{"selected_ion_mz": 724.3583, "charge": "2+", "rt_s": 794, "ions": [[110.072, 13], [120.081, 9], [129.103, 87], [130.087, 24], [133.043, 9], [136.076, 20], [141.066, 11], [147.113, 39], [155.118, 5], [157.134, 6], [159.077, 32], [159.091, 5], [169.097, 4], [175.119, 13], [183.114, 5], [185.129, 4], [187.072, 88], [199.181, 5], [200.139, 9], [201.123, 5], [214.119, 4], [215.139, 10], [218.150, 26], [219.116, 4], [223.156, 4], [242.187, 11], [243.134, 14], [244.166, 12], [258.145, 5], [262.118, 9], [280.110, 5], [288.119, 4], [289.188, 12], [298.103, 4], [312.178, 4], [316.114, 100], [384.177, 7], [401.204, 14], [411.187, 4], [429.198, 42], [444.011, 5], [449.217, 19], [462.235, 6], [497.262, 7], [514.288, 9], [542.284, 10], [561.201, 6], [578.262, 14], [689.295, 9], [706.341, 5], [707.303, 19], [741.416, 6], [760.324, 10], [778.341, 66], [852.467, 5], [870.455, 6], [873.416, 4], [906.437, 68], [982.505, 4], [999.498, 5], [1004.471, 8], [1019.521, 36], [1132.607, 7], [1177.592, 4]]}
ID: GEELLKAEEC[+57.0215]AAK (near certain)
Chemical formula: C60H102N16O23S | Monoisotopic mass: 1446.7024 Da | Precursor mass error: -0.3 ppm | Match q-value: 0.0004
Peak assignments: 129.103: y(1)-H2O+; 130.087: y(1)-NH3+; 133.043: imm(C(cam)); 147.113: y(1)+; 159.077: a(2)+; 187.072: b(2)+; 200.139: y(2)-H2O+; 201.123: y(2)-NH3+; 215.139: internal-EL-CO; 218.150: y(2)+; 242.187: internal-LK; 243.134: internal-EL; 288.119: a(3)+; 289.188: y(3)+; 298.103: b(3)-H2O+; 316.114: b(3)+; 401.204: a(4)+; 411.187: b(4)-H2O+; 429.198: b(4)+; 449.217: y(4)+; 514.288: a(5)+; 542.284: b(5)+; 578.262: y(5)+; 689.295: y(6)-H2O+; 707.303: y(6)+; 741.416: b(7)+; 760.324: y(7)-H2O+; 778.341: y(7)+; 870.455: b(8)+; 906.437: y(8)+; 999.498: b(9)+; 1019.521: y(9)+; 1132.607: y(10)+

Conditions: Digestion of the proteins employed trypsin. Which instrument? Q Exactive.